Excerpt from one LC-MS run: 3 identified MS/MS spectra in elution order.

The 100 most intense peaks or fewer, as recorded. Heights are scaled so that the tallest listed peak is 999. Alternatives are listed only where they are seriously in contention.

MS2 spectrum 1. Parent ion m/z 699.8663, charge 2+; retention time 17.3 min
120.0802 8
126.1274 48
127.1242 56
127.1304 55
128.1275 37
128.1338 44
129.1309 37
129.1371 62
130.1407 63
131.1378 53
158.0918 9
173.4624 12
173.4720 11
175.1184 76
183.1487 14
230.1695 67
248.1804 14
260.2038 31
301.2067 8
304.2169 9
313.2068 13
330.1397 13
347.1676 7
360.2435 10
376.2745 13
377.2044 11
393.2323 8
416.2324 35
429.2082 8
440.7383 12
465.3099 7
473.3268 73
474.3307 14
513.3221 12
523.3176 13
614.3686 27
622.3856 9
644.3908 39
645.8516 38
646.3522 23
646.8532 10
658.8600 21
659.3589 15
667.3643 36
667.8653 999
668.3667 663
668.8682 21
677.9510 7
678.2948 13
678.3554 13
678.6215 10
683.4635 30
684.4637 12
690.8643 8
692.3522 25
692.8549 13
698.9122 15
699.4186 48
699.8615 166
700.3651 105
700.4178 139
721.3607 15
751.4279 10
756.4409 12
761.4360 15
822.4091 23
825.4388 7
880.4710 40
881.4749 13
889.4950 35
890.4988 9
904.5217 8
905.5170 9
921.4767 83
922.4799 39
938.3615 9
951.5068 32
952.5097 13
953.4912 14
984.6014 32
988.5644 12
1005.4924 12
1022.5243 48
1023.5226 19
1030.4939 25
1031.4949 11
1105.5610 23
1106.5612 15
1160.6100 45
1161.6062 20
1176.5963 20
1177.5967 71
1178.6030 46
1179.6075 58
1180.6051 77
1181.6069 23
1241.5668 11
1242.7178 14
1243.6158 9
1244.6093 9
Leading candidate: [+229.1629]-M[+15.9949]TVTFQVGDR 90%
Bond coverage: 8 of 9
Assignments: precursor-CH4SO++ 667.8653 | precursor-CH4SO++ iso1 668.3667 | precursor++ 699.8615 | precursor++ iso1 700.3651 | y8 921.4767 | y1 175.1184 | tag ion 230.1695 | reporter 130.1407 | reporter 129.1371 | reporter 127.1242 | reporter 127.1304 | reporter 131.1378 | reporter 126.1274 | y9 1022.5243 | b9-CH4SO 1160.6100 | reporter 128.1338 | y8 iso1 922.4799 | reporter 128.1275 | reporter 129.1309 | b6-CH4SO 889.4950 | b4-CH4SO 614.3686 | y7 822.4091 | precursor-CH4SO++ iso2 668.8682 | b9-CH4SO iso1 1161.6062 | y9 iso1 1023.5226 | y6 721.3607 | b5-CH4SO 761.4360 | b6 953.4912 | y3-NH3 330.1397 | y9-NH3 1005.4924 | b7-CH4SO 988.5644 | b3-CH4SO 513.3221 | b1 377.2044 | y1-NH3 158.0918 | b6-CH4SO iso1 890.4988 | imm. F 120.0802 | precursor-H2O++ 690.8643 | y4-NH3 429.2082 | b5 825.4388 | y3 347.1676

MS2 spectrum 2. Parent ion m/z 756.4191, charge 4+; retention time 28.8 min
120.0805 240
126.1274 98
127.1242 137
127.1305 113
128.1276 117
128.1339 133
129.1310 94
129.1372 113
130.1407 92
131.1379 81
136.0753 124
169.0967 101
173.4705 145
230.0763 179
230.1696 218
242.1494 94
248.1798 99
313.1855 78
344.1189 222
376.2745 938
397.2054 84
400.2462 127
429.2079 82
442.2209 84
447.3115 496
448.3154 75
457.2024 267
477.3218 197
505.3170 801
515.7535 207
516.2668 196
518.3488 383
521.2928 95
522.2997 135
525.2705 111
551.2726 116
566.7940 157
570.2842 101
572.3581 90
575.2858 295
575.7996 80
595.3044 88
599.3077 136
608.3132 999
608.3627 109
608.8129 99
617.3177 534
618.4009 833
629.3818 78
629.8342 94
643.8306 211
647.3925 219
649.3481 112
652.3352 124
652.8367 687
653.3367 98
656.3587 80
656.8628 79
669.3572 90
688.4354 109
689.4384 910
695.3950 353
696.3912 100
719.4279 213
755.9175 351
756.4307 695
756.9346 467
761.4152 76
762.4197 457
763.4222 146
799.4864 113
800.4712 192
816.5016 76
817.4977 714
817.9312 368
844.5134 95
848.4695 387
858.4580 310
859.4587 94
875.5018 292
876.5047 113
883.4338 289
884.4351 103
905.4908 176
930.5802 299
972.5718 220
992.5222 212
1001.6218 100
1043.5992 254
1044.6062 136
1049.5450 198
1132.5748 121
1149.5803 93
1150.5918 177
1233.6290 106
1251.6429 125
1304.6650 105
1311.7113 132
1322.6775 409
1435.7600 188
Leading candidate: [+229.1629]-NDNLLVAPLIQYQPGNPALDEAAK[+229.1629] 90%
Bond coverage: 8 of 23
Assignments: y1 376.2745 | y2 447.3115 | y5 762.4197 | y3 518.3488 | y6 875.5018 | y8 1043.5992 | y4 647.3925 | tag ion 230.1696 | y5 iso1 763.4222 | reporter 127.1242 | y8 iso1 1044.6062 | y8++ 522.2997 | reporter 128.1339 | y11 1311.7113 | imm. Y 136.0753 | reporter 128.1276 | reporter 127.1305 | reporter 129.1372 | y6 iso1 876.5047 | reporter 126.1274 | reporter 129.1310 | reporter 130.1407 | reporter 131.1379 | y11++ 656.3587 | y11++ iso1 656.8628 | y4-H2O 629.3818 | y2 iso1 448.3154

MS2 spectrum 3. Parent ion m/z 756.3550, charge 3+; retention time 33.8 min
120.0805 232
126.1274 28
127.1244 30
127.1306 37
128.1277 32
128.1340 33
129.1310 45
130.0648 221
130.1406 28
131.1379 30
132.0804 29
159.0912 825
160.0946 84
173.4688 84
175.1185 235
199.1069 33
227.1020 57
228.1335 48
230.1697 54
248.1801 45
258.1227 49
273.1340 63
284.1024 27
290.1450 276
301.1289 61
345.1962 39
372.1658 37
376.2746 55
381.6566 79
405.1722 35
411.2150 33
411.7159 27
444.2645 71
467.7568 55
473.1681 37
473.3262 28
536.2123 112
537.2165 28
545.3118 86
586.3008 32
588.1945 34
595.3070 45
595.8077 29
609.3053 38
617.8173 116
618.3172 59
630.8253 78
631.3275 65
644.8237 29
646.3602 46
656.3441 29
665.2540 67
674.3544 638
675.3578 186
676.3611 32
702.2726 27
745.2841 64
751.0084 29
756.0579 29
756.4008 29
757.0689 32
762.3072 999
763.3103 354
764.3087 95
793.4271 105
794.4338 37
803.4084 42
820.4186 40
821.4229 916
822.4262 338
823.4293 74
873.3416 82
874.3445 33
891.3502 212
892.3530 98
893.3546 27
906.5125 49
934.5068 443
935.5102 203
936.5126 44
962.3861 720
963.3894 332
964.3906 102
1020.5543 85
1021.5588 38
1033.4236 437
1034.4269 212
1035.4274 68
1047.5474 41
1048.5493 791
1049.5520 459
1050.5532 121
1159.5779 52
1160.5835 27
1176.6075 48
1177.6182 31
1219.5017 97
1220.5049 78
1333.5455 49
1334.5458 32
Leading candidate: [+229.1629]-DVTEFLNWAAEPEMDDR 99%
Bond coverage: 16 of 16
Assignments: y6 762.3072 | b5 821.4229 | imm. W 159.0912 | b7 1048.5493 | y8 962.3861 | b4 674.3544 | b7 iso1 1049.5520 | b6 934.5068 | y9 1033.4236 | y6 iso1 763.3103 | b5 iso1 822.4262 | y8 iso1 963.3894 | y2 290.1450 | y1 175.1185 | imm. F 120.0805 | y7 891.3502 | y9 iso1 1034.4269 | b6 iso1 935.5102 | b4 iso1 675.3578 | b7 iso2 1050.5532 | y4 536.2123 | a5 793.4271 | y8 iso2 964.3906 | y7 iso1 892.3530 | y10 1219.5017 | y6 iso2 764.3087 | b3 545.3118 | a7 1020.5543 | imm. W iso1 160.0946 | y7-H2O 873.3416 | y6++ 381.6566 | y10 iso1 1220.5049 | b5 iso2 823.4293 | b2 444.2645 | y9 iso2 1035.4274 | y5 665.2540 | y6-NH3 745.2841 | internal NW-CO 273.1340 | internal NW 301.1289 | internal EP 227.1020 | tag ion 230.1697 | y11 1333.5455 | a6 906.5125 | internal WA 258.1227 | internal LN 228.1335 | a4 646.3602 | reporter 129.1310 | b6 iso2 936.5126 | b5-H2O 803.4084 | b1 345.1962 | a7 iso1 1021.5588 | a5 iso1 794.4338 | internal PEMD 473.1681 | internal NWA 372.1658 | reporter 127.1306 | y3 405.1722 | internal PEMDD 588.1945 | reporter 128.1340 | y7-H2O iso1 874.3445 | internal EP-CO 199.1069 | y11 iso1 1334.5458 | b4 iso2 676.3611 | reporter 128.1277 | reporter 131.1379 | reporter 127.1244 | b4-H2O 656.3441 | reporter 130.1406 | reporter 126.1274 | y4 iso1 537.2165 | y7 iso2 893.3546

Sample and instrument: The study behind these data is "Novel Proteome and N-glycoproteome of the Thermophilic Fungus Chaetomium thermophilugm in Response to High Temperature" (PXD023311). This sample is of Thermochaetoides thermophila origin. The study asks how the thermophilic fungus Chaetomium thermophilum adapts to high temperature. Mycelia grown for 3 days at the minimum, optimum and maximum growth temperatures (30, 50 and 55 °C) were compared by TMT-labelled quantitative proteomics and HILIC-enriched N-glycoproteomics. Recorded for this sample: strain: CGMCC 3.17990; material: mycelium; medium: CCM medium; time: 3 days growth; temperature: 30, 50 and 55 °C mixed in one TMT set; fraction: 5. Cleaved with trypsin. These are HCD spectra acquired on Q Exactive Plus.